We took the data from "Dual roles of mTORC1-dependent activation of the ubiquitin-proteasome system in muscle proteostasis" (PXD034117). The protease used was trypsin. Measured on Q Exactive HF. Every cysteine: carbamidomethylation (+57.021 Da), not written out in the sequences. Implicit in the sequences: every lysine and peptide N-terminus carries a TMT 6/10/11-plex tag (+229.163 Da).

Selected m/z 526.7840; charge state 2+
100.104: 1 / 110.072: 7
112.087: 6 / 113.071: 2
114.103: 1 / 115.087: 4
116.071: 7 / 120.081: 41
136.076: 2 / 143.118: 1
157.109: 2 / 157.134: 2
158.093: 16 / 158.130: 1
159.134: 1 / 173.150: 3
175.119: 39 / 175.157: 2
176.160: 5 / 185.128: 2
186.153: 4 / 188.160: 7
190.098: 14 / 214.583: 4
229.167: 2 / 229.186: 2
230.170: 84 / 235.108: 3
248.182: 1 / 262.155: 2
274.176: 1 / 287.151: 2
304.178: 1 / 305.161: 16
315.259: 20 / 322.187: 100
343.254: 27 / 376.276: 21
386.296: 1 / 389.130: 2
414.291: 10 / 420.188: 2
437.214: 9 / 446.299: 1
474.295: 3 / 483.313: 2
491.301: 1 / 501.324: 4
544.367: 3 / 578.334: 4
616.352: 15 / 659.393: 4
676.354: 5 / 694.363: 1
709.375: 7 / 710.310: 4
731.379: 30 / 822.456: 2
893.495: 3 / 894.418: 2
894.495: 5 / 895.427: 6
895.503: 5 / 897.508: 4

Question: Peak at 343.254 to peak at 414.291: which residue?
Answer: Spacing 71.037 -> alanine (A), residue mass 71.037.

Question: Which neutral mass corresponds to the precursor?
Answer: 1051.553 Da, i.e. (m/z − 1.00728) × 2.

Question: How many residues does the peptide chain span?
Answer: It has 7 residues.

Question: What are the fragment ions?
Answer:
| m/z | ion |
|---|---|
| 175.119 | y1 |
| 322.187 | y2 |
| 437.214 | y3 |
| 710.310 | y6 |
| 343.254 | b1 |
| 414.291 | b2 |
| 501.324 | b3 |
| 616.352 | b4 |
| 731.379 | b5 |
| 157.109 | y1-H2O |
| 158.093 | y1-NH3 |
| 304.178 | y2-H2O |
| 305.161 | y2-NH3 |
| 420.188 | y3-NH3 |
| 483.313 | b3-H2O |
| 315.259 | a1 |
| 386.296 | a2 |
| 389.130 | int. ASDD |
| 112.087 | immonium R-NH3 |
| 120.081 | immonium F |
| 230.170 | cleaved tag |

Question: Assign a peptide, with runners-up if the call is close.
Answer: LASDDFR (99%)